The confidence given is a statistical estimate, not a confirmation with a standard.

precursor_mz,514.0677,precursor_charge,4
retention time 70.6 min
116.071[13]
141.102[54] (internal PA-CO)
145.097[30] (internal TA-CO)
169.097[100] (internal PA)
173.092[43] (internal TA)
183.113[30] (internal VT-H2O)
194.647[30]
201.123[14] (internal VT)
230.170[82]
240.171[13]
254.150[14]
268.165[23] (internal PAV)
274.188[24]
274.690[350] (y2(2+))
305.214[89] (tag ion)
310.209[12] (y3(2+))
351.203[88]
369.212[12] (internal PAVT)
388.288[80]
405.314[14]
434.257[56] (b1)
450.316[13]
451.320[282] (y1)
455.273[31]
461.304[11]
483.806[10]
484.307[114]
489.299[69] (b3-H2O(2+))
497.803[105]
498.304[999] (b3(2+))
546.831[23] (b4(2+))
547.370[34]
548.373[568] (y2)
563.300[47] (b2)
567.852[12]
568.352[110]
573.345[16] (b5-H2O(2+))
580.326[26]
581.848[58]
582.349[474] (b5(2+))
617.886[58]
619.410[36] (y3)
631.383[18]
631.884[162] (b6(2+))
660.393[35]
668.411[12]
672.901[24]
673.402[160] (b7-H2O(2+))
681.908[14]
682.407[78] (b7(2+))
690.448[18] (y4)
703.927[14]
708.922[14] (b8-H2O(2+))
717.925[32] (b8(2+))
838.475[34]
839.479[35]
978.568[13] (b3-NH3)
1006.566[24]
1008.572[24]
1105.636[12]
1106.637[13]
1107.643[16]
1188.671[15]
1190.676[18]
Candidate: (+304.21)-EEK(+304.21)PAVTAAPK(+304.21)
Confidence: 99%
PTMs: a TMTpro tag on the N-terminus, a TMTpro tag on K3 and a TMTpro tag on K11 | Elemental formula: C74[13C]21H160N16[15N]6O26 | Monoisotopic mass: 2052.2401 Da | Backbone bonds with an ion: 10 of 10 | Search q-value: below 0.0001 | Protein: Alpha-crystallin B chain (CRYAB, P02511) | Location: 164-174 | Neutral mass: 2052.242 Da | Order not fixed by the main ion series: none

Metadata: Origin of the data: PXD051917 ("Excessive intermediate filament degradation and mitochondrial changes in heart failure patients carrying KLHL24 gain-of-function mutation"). Sample origin: Homo sapiens. Protease used: trypsin. The fragmentation method was HCD, and the measurements were made on Orbitrap Exploris 480.